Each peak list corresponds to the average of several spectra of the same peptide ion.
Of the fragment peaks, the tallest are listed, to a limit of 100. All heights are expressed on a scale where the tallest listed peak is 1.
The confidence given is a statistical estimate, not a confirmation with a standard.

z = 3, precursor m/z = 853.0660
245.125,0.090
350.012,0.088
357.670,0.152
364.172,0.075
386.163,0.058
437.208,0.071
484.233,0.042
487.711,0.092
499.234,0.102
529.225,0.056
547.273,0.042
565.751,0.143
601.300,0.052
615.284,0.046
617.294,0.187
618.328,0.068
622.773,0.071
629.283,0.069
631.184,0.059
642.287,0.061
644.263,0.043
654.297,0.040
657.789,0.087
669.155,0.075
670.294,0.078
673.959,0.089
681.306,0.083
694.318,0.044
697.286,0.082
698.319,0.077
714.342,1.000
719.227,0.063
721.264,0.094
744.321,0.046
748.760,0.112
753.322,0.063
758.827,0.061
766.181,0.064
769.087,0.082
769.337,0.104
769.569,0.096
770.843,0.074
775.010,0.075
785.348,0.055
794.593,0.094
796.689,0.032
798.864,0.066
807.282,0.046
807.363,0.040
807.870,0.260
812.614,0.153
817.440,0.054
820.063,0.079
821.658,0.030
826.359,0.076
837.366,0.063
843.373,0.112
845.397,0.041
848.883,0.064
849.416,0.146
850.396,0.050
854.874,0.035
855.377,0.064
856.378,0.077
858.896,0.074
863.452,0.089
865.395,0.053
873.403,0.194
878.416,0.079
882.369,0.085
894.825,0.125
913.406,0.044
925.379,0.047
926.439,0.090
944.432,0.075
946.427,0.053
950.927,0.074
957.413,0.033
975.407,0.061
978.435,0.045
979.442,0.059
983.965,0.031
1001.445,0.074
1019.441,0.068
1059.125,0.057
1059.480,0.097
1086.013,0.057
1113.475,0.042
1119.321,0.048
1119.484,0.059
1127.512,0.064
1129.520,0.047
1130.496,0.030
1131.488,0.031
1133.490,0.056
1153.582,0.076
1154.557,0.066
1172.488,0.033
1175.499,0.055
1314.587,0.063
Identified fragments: 245.125 [y(2)-NH3]; 357.670 [y(7)²⁺]; 386.163 [PNSS internal]; 484.233 [PSDAL internal]; 565.751 [y(11)²⁺]; 601.300 [b(6)]; 617.294 [y(6)]; 657.789 [y(13)²⁺]; 698.319 [b(7)-NH3]; 714.342 [y(7)]; 758.827 [y(15)²⁺]; 785.348 [b(8)-NH3]; 798.864 [y(16)-NH3²⁺]; 807.363 [y(16)²⁺]; 826.359 [y(8)-NH3]; 843.373 [y(8)]; 845.397 [a(9)]; 855.377 [b(9)-H2O]; 856.378 [b(9)-NH3]; 873.403 [b(9)]; 878.416 [y(18)²⁺]; 913.406 [y(19)-NH3²⁺]; 926.439 [b(10)-H2O]; 944.432 [b(10)]; 1001.445 [y(10)]; 1113.475 [y(11)-NH3]; 1119.484 [y(23)-H2O²⁺]; 1130.496 [y(11)]; 1131.488 [y(11) 13C]; 1314.587 [b(14)]
Candidates:
* TVTPAMNSAAPSDALEGTEPGPNSSR (confidence 90%)
Modifications: none
Elemental formula: C104H169N31O42S
Calculated mass: 2556.1762 Da
Explained intensity: 40%
Bond coverage: 12 of 25
Residues the ladder does not order: T1-M6, N7-S8, S12-D13, G17-T18, G21-R26

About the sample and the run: The sample analysed here came from Zea mays. Dissociation method: CID.